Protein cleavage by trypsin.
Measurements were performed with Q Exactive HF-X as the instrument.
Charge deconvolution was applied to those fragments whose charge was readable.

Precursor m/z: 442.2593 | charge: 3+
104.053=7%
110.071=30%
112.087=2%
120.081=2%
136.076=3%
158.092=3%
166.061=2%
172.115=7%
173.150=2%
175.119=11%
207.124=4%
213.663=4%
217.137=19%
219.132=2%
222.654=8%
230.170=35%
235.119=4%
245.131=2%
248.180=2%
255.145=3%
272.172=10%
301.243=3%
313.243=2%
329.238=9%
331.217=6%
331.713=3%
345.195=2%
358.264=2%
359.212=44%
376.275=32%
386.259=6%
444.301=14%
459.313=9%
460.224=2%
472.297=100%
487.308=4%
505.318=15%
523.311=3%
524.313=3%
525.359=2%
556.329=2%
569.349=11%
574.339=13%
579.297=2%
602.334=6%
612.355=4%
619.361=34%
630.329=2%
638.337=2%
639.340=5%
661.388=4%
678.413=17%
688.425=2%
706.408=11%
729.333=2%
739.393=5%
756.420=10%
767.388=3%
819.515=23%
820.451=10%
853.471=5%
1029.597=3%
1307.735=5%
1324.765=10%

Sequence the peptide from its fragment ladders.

The precursor ion (m/z 442.2593, charge 3+) has a neutral mass of 1323.756 Da.

y fragments, read from the C-terminus, starting with one water and one proton (19.018):
y1 376.275: +357.257 = K(+229.16)
y2 505.318: +129.043 = E
y3 619.361: +114.043 = N
y4 756.420: +137.059 = H
y5 853.471: +97.051 = P
Step from the last y ion to MH+: 471.29 = a gap that could be E + L/I, after taking off the terminal +229.16

b series, N-terminal end first, starting from the mass of a proton (1.007):
b1 359.212: +358.205 = E with the terminal +229.16
b2 472.297: +113.085 = L/I
b3 569.349: +97.052 = P
b4 706.408: +137.059 = H
b5 820.451: +114.043 = N
Last b -> MH+ - H2O (whole peptide): 486.30 = a gap that could be E + K(+229.16)

Calculated mass 1323.755 Da; matched peptide [TMT6plex]-EIPHNEK[TMT6plex]. The steps do not tell L from I, so the letters chosen there are not shown by the ladders.

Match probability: 99%
Matched peaks:
m/z 376.275: y1
m/z 505.318: y2
m/z 619.361: y3
m/z 756.420: y4
m/z 853.471: y5
m/z 359.212: b1
m/z 472.297: b2
m/z 569.349: b3
m/z 706.408: b4
m/z 820.451: b5
m/z 358.264: y1-H2O
m/z 487.308: y2-H2O
m/z 602.334: y3-NH3
m/z 739.393: y4-NH3
m/z 331.217: a1
m/z 444.301: a2
m/z 678.413: a4
m/z 1324.765: prec
m/z 207.124: int PH-CO
m/z 235.119: int PH
m/z 110.071: imm H
m/z 230.170: tag ion